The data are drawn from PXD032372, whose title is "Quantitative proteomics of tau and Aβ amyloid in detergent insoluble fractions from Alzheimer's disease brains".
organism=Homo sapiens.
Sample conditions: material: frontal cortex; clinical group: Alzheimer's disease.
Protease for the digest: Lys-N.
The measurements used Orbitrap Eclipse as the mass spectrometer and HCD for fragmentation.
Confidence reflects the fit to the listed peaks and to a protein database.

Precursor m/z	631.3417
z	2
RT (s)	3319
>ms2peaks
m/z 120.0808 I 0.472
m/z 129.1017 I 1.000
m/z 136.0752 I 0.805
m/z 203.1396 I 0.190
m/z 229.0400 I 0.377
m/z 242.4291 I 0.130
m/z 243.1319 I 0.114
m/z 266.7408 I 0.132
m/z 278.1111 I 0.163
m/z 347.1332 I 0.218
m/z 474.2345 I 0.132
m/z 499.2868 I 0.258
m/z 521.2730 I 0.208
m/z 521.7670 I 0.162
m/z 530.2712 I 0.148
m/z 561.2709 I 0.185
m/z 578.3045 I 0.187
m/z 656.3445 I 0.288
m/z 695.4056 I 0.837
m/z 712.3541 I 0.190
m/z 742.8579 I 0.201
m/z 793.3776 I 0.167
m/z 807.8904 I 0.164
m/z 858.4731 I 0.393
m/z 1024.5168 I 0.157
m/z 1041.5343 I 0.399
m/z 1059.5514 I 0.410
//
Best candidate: KQLEPVYNSLA
Confidence: 0.90
PTMs: none
Calculated mass: 1260.6714 Da
Share of listed intensity explained: 57%
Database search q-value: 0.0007
Protein match: Protein disulfide-isomerase A4 (PDIA4, P13667)
Organism: Homo sapiens
Neutral mass: 1260.669 Da
Residues whose order the peaks leave open: K1-E4, P5-V6, N8-S9, L10-A11
Identified fragments: {"y2": 203.1396, "b4": 499.2868, "b6": 695.4056, "b7": 858.4731, "b9": 1059.5514, "b9++": 530.2712, "b9-H2O": 1041.5343, "b9-H2O++": 521.2730, "b9-NH3++": 521.7670, "b10-NH3++": 578.3045, "internal-LE": 243.1319, "internal-YN": 278.1111, "internal-PVYN": 474.2345, "internal-PVYNS": 561.2709, "imm(Y)": 136.0752}